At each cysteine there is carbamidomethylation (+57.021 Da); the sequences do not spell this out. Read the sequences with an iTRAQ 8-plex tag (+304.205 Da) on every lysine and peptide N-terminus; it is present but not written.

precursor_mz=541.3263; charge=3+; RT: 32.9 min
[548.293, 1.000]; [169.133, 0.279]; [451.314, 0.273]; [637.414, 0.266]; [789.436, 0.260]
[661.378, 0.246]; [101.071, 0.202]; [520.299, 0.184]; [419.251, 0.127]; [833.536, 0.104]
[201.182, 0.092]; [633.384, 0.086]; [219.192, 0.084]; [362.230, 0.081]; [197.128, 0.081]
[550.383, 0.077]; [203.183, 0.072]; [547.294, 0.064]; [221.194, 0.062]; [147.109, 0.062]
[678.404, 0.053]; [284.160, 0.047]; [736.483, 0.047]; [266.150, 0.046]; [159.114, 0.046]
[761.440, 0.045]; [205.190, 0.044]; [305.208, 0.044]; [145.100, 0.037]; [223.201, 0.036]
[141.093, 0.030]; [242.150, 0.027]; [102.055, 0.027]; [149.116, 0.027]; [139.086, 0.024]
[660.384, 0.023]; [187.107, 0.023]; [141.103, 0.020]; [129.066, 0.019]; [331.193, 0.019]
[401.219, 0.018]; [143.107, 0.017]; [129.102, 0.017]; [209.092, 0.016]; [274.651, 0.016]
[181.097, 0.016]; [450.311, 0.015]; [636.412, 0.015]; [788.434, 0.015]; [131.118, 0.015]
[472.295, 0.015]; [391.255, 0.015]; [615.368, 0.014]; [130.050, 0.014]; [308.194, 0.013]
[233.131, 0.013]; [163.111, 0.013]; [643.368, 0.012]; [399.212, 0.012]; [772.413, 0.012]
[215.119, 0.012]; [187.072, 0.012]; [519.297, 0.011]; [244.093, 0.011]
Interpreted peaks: 101.071 Q immonium, 102.055 E immonium, 169.133 internal PV-CO, 187.072 internal GE, 187.107 internal VS, 197.128 internal PV, 242.150 internal IQ, 266.150 internal PVS-H2O, 284.160 internal PVS, 305.208 cleaved tag, 362.230 b1+, 391.255 a2+, 419.251 b2+, 451.314 y1+, 472.295 y6-H2O++, 520.299 a3+, 548.293 b3+, 550.383 y2+, 633.384 a4+, 637.414 y3+, 643.368 b4-H2O+, 661.378 b4+, 736.483 y4+, 761.440 a5+, 772.413 b5-NH3+, 789.436 b5+, 833.536 y5+
What it could be:
1) GGEIQPVSVK, confident, 99%
Modifications: only the fixed ones; Elemental formula: C58[13C]14H124N18[15N]2O21; Precursor mass error: -5.5 ppm; Bond coverage: 9 of 9; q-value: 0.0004; Protein: 10 kDa heat shock protein, mitochondrial (HSPE1, A0A8C2NRB8); Location: 57-66

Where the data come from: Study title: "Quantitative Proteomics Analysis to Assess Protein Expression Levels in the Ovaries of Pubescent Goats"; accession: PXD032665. The sample originates from Capra hircus. Cleaved with trypsin. Instrument | Q Exactive HF.